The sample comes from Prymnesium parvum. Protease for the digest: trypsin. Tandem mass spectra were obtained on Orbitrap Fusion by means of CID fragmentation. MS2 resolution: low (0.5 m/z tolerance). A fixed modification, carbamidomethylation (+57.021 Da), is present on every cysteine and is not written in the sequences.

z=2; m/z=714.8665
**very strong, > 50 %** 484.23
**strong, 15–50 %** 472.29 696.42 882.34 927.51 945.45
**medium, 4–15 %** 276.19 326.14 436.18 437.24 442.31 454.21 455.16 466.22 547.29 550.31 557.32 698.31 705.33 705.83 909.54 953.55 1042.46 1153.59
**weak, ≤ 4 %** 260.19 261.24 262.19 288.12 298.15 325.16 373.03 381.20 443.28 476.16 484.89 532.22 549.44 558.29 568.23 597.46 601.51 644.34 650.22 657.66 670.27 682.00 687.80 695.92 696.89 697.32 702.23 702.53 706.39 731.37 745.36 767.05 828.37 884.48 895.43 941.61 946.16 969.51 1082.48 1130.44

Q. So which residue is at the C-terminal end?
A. R, that is, arginine.

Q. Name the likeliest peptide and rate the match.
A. TADVTGSVTLPPDR
P(correct): 99%
Close rivals: nothing close

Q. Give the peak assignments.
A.
a3 260.19
b3 288.12
y4-18 466.22
y4 484.23
y6 698.31
prec-18^2 705.83
b8 731.37
y8 884.48
b10-18 927.51
b10 945.45